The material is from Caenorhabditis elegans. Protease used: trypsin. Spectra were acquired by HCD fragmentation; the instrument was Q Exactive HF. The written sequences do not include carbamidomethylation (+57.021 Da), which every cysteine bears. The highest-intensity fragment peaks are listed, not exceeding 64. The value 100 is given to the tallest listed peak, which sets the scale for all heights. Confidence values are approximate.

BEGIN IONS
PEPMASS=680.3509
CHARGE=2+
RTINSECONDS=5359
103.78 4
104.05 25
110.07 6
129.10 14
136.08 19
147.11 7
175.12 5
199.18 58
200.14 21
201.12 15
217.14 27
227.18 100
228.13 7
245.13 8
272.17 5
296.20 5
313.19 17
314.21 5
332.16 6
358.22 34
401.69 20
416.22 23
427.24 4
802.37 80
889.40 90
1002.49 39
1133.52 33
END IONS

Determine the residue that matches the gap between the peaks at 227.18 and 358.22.
Observed difference: 131.04. Matching residue: methionine (M). Residue mass: 131.04.

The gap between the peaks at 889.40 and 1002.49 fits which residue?
Measured gap 113.09 versus residue mass 113.08: a match to leucine or isoleucine (L/I).

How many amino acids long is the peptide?
13 amino acid residues.

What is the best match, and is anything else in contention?
LLMISPSSDGSPR (0.99)

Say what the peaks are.
104.05	M immonium
175.12	y1
199.18	a2
201.12	internal-IS
217.14	internal-LM-CO
227.18	b2
245.13	internal-LM
272.17	y2
332.16	internal-MIS
358.22	b3
401.69	y8^2
416.22	y4
802.37	y8
889.40	y9
1002.49	y10
1133.52	y11